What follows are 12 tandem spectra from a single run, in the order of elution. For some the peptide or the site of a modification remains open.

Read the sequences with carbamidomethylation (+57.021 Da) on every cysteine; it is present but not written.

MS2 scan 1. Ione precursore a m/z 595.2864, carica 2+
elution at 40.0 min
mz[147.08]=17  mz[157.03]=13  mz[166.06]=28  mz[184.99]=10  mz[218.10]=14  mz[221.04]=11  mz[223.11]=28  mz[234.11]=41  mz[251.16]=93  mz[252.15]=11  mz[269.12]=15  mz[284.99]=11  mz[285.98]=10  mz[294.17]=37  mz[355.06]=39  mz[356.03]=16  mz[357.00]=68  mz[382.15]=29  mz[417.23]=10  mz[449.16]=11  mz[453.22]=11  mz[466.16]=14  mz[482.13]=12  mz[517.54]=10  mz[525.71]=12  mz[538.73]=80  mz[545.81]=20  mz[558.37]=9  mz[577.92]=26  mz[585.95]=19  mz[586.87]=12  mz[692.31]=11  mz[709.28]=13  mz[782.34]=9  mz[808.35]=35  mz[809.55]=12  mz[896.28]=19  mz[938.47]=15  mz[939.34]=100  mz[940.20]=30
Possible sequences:
- LHMVQDGN(+0.98)FK	favoured, 70%
- LHMVQ(+0.98)DGNFK	outside chance, 25%
Source protein: N-acetyl-gamma-glutamyl-phosphate reductase (argC, D6GTX7)
Taxon: Filifactor alocis
Peak labels, taking the likeliest candidate: y1 147.08, y2 294.17, y4 466.16, y6 709.28, y6++ 355.06, y7 808.35, y8 939.34, y9++ 538.73, b2 251.16, b3 382.15, b8 896.28, y4-NH3 449.16, a2 223.11, a4 453.22, y7 iso1 809.55, y8 iso1 940.20

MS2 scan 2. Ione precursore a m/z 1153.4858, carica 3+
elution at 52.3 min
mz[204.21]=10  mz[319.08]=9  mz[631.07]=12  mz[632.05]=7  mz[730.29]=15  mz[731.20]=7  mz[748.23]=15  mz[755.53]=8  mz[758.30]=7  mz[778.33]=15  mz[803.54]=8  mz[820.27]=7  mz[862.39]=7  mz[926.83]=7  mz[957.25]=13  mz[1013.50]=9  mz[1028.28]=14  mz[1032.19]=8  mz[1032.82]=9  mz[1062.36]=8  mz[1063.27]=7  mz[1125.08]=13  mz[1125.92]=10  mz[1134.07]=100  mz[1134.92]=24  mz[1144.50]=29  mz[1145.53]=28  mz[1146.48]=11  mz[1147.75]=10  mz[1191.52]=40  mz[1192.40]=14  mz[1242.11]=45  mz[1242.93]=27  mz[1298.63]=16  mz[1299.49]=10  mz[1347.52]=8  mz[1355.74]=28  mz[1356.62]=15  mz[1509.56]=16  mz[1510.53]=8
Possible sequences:
- EDSSDN(+0.98)VNITDPDSDSQKPTTDTTDSGSVEDGK with an M+1 precursor	probable, 90%
Calculated mass: 3456.4296 Da
Source protein: Uncharacterized protein (HMPREF0389_01339, D6GTA1)
Taxon: Filifactor alocis
Peak labels: y2 204.21, y3 319.08, y8 778.33, y15 1509.56, y15++ 755.53, y18++ 926.83, y20++ 1028.28, y22++ 1134.07, y24++ 1242.11, y25++ 1298.63, y26++ 1355.74, b7 748.23, b8 862.39, b15++ 803.54, b6-H2O 631.07, b7-H2O 730.29, b9-H2O 957.25, b11 or y23++ 1191.52, y15 iso1 1510.53

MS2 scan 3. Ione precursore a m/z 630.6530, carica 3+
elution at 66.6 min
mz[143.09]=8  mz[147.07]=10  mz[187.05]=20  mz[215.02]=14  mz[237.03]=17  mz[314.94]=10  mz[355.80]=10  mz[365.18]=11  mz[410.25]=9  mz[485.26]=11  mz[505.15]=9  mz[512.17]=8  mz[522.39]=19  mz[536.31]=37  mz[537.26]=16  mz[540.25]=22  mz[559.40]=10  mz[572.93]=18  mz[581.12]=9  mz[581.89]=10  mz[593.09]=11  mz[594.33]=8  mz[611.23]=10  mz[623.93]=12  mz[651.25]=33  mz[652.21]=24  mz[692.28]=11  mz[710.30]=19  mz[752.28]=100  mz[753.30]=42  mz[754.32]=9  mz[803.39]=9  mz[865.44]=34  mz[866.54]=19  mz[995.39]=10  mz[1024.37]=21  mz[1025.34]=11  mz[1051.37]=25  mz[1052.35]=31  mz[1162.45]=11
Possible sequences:
- GSGPQIAVQGEITDGNFAK with an M+1 precursor	secure, 99%
Calculated mass: 1887.9327 Da
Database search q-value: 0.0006
Source protein: Uncharacterized protein (HMPREF0389_00414, D6GS58)
Taxon: Filifactor alocis
Peak labels: y1 147.07, y3 365.18, y5 536.31, y6 651.25, y7 752.28, y8 865.44, y10 1051.37, b6 540.25, b7 611.23, b8 710.30, b8++ 355.80, b11 1024.37, y11-NH3 1162.45, b8-H2O 692.28, y5 iso1 537.26, y7 iso1 753.30, y8 iso1 866.54, b11 iso1 1025.34

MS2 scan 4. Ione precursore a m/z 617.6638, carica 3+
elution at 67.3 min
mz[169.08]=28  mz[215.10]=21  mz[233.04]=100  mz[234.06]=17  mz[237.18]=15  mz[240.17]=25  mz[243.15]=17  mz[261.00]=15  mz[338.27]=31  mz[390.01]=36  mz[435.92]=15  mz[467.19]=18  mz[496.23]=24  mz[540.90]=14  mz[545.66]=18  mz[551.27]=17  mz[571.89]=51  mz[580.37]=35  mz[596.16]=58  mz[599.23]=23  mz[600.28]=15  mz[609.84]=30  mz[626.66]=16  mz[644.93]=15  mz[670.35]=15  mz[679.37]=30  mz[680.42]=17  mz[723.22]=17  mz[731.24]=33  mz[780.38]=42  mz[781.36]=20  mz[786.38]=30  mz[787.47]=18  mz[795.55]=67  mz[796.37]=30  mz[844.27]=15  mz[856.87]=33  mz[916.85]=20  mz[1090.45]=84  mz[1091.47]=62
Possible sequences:
- M(+15.99)IEIEKPNVTVLEYR with an M+1 precursor	secure, 99%
Calculated mass: 1848.9655 Da
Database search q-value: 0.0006
Source protein: DNA-directed RNA polymerase subunit alpha (rpoA, D6GQ45)
Taxon: Filifactor alocis
Peak labels: y2 338.27, y3 467.19, y4 580.37, y5 679.37, y6 780.38, y9 1090.45, y9++ 545.66, y10++ 609.84, y12++ 731.24, y13++ 795.55, b2 261.00, b3 390.01, y13-H2O++ 786.38, b2-H2O 243.15, a2 233.04, y5 iso1 680.42, y6 iso1 781.36, y9 iso1 1091.47

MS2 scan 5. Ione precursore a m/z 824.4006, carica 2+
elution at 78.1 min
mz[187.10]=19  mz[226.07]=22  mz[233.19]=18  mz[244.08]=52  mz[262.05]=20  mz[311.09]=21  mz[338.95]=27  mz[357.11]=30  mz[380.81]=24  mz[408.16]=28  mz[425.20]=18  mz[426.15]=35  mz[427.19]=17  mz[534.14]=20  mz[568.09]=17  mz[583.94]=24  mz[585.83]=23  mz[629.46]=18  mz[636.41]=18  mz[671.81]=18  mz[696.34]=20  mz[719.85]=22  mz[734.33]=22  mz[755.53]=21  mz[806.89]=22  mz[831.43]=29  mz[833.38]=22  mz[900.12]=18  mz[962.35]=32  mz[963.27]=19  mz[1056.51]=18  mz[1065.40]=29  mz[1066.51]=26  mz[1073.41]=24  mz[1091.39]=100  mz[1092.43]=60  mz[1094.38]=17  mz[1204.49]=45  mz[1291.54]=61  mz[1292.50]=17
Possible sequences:
- ENLSIEEVNNLMN(+0.98)K	probable, 85%
- ENLSIEEVNN(+0.98)LMNK	outside chance, 5%
- ENLSIEEVN(+0.98)NLMNK	outside chance, 5%
Calculated mass: 1646.7822 Da
Source protein: Acetate kinase (ackA, D6GU68)
Taxon: Filifactor alocis
Peak labels, taking the likeliest candidate: y2 262.05, y6 734.33, y7 833.38, y8 962.35, y9 1091.39, y10 1204.49, y11 1291.54, b3 357.11, y9-H2O 1073.41, b2-H2O 226.07, b4-H2O 426.15, b2 or y2-H2O 244.08, y8 iso1 963.27, y9 iso1 1092.43, y11 iso1 1292.50

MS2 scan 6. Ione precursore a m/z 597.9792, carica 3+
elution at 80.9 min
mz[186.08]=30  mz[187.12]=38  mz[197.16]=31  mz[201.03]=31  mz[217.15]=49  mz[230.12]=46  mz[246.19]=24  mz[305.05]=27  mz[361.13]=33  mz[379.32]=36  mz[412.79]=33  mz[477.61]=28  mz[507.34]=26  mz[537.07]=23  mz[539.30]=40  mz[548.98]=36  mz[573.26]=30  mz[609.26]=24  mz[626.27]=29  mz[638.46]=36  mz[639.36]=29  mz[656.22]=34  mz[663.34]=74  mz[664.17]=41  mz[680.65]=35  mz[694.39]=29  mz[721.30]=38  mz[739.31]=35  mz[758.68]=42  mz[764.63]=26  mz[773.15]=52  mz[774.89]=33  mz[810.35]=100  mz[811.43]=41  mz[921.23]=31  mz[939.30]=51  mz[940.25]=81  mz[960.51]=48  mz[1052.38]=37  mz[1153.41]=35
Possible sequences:
- TQIPVVTLEFNDEGTK with an M+1 precursor	secure, 99%
Calculated mass: 1789.9098 Da
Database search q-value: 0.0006
Source protein: Multifunctional fusion protein (secD, E8RKA1)
Taxon: Filifactor alocis
Peak labels: y3 305.05, y5 548.98, y6 663.34, y7 810.35, y8 939.30, y9 1052.38, y10 1153.41, b2 230.12, b5 539.30, b6 638.46, b7 739.31, y6 iso1 664.17, y7 iso1 811.43

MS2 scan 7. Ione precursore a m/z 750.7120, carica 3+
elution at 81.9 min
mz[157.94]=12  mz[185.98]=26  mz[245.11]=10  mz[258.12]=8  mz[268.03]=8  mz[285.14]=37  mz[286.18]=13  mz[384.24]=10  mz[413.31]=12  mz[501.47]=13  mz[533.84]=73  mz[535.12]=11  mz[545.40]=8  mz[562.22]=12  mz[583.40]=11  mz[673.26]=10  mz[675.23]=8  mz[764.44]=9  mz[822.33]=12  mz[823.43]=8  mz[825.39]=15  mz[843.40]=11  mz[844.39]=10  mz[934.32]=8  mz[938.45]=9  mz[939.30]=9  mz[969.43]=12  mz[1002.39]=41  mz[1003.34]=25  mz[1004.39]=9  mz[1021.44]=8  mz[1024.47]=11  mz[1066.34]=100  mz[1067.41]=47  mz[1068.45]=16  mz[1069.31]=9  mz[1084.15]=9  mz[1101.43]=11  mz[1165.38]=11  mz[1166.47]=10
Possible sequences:
- NAVVETGATIQVPM(+15.99)FINEGDK with an M+1 precursor	secure, 99%
Calculated mass: 2248.1045 Da
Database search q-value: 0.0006
Source protein: Elongation factor P (efp, D6GTV0)
Taxon: Filifactor alocis
Peak labels: y5 562.22, y6 675.23, y7 822.33, y8 969.43, y9 1066.34, y10 1165.38, b2 185.98, b3 285.14, b4 384.24, b9 843.40, y2-NH3 245.11, b3-NH3 268.03, b9-H2O 825.39, b10-H2O 938.45, b11-H2O++ or y9++ 533.84, y10++ or b12-H2O++ 583.40, y7 iso1 823.43, y9 iso1 1067.41, y10 iso1 1166.47

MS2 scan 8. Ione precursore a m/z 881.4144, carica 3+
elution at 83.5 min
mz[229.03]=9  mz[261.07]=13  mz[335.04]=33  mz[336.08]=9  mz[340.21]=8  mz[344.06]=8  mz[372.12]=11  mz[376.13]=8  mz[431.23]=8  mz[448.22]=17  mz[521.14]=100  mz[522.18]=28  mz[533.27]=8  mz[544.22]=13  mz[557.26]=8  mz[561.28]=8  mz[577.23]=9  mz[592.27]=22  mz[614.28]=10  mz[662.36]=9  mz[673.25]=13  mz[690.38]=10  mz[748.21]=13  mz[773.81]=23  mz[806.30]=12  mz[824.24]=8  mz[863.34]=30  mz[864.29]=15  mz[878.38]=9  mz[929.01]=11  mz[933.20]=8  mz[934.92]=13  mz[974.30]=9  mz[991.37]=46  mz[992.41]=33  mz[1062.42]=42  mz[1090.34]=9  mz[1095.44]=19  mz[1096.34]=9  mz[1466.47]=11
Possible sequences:
- NGYLIEGMGCPGGCIAGAGTLAPYNK with an M+1 precursor	secure, 99%
Calculated mass: 2640.2135 Da
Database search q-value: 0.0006
Source protein: 4Fe-4S binding domain protein (HMPREF0389_01130, D6GSP3)
Taxon: Filifactor alocis
Peak labels: y2 261.07, y4 521.14, y5 592.27, y7 806.30, y8 863.34, y10 991.37, y11 1062.42, y16++ 773.81, b3 335.04, b4 448.22, b5 561.28, b6 690.38, b8 878.38, b10 1095.44, b14 1466.47, b4-NH3 431.23, b5-NH3 544.22, b6-NH3 673.25, a5 533.27, a6 662.36, y4 iso1 522.18, y8 iso1 864.29, y10 iso1 992.41, b10 iso1 1096.34

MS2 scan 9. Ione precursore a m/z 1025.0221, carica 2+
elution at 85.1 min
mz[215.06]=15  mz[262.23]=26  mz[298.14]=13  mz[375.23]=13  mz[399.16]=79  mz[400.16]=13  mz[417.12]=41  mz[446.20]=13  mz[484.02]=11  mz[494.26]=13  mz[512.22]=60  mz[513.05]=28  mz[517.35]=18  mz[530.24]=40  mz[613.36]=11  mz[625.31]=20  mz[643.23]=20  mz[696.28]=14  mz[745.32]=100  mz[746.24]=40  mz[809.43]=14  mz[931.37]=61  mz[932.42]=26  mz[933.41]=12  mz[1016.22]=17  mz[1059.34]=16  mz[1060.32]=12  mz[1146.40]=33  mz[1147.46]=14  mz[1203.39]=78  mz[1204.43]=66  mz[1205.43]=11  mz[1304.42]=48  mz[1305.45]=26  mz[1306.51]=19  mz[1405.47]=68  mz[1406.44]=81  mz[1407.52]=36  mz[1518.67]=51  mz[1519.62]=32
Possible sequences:
- DSLTIITTGSQGEPMAALSR with an M+1 precursor	secure, 99%
Calculated mass: 2047.0256 Da
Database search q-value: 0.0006
Source protein: Ribonuclease J (rnj, D6GQI8)
Taxon: Filifactor alocis
Peak labels: y2 262.23, y3 375.23, y4 446.20, y5 517.35, y7 745.32, y9 931.37, y10 1059.34, y11 1146.40, y12 1203.39, y13 1304.42, y14 1405.47, y15 1518.67, b4 417.12, b5 530.24, b6 643.23, b3-H2O 298.14, b4-H2O 399.16, b5-H2O 512.22, b6-H2O 625.31, b4-H2O iso1 400.16, y7 iso1 746.24, y9 iso1 932.42, y10 iso1 1060.32, y11 iso1 1147.46, y12 iso1 1204.43, y13 iso1 1305.45, y15 iso1 1519.62

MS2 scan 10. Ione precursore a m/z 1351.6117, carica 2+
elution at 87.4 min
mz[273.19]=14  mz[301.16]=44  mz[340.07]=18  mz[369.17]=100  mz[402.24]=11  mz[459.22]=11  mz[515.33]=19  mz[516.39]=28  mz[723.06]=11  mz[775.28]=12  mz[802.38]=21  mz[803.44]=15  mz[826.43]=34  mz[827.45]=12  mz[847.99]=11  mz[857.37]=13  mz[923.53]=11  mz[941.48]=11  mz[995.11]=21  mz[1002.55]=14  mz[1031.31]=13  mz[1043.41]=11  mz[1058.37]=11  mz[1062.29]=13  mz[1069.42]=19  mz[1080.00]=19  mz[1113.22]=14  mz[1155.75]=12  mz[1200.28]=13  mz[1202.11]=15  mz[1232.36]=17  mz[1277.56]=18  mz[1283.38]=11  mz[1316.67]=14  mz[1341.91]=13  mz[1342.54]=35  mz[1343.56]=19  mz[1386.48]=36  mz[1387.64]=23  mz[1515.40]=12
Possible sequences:
- HYTLGTEQQQEWMQDYFFPPR with an M+1 precursor	probable, 95%
Calculated mass: 2700.2067 Da
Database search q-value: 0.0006
Source protein: Uncharacterized protein (HMPREF0389_00225, D6GRL9)
Taxon: Filifactor alocis
Peak labels: y3 369.17, y4 516.39, y6 826.43, y7 941.48, y8 1069.42, y10 1386.48, b2 301.16, b3 402.24, b4 515.33, b7 802.38, b9 1058.37, y7-H2O 923.53, a2 273.19, prec-H2O++ 1342.54, y6 iso1 827.45, y10 iso1 1387.64

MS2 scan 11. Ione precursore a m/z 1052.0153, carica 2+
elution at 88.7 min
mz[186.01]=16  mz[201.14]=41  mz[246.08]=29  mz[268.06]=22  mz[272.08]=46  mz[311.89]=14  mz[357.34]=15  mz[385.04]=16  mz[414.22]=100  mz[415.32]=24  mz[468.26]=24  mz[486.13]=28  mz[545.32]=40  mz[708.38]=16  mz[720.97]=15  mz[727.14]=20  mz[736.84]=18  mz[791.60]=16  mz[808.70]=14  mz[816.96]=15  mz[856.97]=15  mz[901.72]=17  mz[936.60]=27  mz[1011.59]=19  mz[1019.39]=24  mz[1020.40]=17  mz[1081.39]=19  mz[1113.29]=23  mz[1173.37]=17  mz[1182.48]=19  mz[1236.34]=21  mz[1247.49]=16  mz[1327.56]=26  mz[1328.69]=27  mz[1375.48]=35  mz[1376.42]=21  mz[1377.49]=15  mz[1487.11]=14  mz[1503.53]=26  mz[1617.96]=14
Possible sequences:
- AEAITLQEYM(+15.99)DLYMPAVK with an M+1 precursor	secure, 99%
Calculated mass: 2101.0112 Da
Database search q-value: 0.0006
Source protein: Copper amine oxidase-like N-terminal domain-containing protein (HMPREF0389_01643, D6GU53)
Taxon: Filifactor alocis
Peak labels: y2 246.08, y4 414.22, y5 545.32, y6 708.38, y8 936.60, y11 1375.48, y12 1503.53, y13++ 808.70, b2 201.14, b3 272.08, b4 385.04, b5 486.13, b7 727.14, b9 1019.39, b5-H2O 468.26, y4 iso1 415.32, b9 iso1 1020.40, y11 iso1 1376.42

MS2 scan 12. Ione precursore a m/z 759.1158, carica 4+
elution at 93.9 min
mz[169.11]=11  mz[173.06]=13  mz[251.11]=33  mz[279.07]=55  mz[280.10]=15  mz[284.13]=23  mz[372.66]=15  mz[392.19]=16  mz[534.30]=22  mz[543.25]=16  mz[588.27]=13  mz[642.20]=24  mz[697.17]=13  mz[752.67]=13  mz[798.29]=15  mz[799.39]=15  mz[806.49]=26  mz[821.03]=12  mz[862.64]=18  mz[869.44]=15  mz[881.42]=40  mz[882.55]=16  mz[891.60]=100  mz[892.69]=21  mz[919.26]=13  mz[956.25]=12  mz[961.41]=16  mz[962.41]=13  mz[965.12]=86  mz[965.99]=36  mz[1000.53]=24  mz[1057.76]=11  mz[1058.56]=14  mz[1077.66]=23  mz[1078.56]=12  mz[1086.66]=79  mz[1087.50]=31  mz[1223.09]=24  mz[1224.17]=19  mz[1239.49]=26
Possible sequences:
- MFIPVSSVGDAFGLTRDYDYTYSQATK with an M+1 precursor	secure, 99%
Calculated mass: 3031.4273 Da
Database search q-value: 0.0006
Source protein: Copper amine oxidase domain protein (HMPREF0389_01225, D6GSY8)
Taxon: Filifactor alocis
Peak labels: y5 534.30, y6 697.17, y7 798.29, y8 961.41, y10 1239.49, y13++ 806.49, y15++ 891.60, y16++ 965.12, y17++ 1000.53, y18++ 1057.76, y19++ 1086.66, y22++ 1223.09, y24+++ 881.42, b2 279.07, b3 392.19, b5 588.27, y19-H2O++ 1077.66, a2 251.11

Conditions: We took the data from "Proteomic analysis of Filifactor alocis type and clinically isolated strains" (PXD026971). Origin (species): Filifactor alocis. Conditions of this sample: material: cells; medium: fastidious anaerobe agar; time: 3 days; extract: tryptic digest (PreOmics iST). The proteins were cleaved with trypsin. Spectra were acquired by HCD fragmentation; the instrument was Orbitrap Fusion. Fragment masses are of low resolution, good to about 0.5 m/z.